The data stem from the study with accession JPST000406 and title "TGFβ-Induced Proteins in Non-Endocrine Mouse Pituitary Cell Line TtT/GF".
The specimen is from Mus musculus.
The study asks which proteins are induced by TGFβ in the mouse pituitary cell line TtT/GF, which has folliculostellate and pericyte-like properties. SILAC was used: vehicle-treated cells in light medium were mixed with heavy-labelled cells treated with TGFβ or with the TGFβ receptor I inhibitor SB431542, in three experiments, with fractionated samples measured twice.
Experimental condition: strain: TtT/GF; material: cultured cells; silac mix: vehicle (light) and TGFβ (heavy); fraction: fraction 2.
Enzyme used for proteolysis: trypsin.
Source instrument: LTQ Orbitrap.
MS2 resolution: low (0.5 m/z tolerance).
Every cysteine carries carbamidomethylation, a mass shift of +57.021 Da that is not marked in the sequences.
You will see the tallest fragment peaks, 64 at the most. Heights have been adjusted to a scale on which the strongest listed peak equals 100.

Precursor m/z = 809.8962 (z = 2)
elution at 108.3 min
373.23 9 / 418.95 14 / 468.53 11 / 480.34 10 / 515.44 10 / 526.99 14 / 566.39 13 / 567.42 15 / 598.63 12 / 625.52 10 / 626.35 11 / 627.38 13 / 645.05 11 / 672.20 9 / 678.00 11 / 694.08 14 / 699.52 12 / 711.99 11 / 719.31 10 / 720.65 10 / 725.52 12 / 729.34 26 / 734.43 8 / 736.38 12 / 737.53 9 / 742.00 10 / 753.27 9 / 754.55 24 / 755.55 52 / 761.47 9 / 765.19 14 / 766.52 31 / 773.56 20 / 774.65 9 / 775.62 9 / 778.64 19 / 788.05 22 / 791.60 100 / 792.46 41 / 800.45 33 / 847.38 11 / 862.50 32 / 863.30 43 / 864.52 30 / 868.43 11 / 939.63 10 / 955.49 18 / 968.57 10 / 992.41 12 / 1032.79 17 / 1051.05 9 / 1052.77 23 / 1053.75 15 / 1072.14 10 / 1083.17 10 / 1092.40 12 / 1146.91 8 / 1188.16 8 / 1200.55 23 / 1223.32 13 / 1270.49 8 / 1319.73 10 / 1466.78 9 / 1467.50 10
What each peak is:
- y_6, 755.55
- p-H2O++, 800.45
- y_10, 1200.55
- b_4, 418.95
- b_5, 566.39
- b_10, 1092.40
- y_7, 868.43
- b_8-NH3, 847.38
- y_8, 939.63
- b_13, 1466.78
Top hit: GFDVFNALDLMENK[+6.0201]
Estimated confidence: 0.99
Modified residues: a heavy SILAC label on K14
Chemical formula: C66[13C]6H109N17O23S
Theoretical neutral mass: 1617.7804 Da
Error: -1.6 ppm
Intensity explained: 18%
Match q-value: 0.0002
Neutral mass: 1617.778 Da
Stretches of unproven order: G1-V4, D9-L10, M11-N13